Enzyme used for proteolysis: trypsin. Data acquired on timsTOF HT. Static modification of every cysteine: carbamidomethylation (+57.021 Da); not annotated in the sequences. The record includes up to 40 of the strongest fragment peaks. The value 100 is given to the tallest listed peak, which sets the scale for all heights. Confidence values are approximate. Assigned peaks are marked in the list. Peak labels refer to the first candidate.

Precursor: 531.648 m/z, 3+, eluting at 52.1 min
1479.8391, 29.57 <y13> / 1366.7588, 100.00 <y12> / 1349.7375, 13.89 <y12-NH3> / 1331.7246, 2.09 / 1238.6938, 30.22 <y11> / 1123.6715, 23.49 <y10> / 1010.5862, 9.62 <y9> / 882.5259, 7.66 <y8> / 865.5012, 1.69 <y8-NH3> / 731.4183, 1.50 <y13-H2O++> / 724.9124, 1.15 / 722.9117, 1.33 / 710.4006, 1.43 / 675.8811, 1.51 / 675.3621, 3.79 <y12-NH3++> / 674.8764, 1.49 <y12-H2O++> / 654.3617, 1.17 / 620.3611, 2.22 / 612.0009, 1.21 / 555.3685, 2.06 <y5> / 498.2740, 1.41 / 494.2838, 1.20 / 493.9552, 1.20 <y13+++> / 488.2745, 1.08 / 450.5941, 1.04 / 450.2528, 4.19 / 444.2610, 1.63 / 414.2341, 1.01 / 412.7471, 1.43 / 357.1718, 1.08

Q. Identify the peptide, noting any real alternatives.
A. IIQDLQGNRPIIGR
Confidence in the match: secure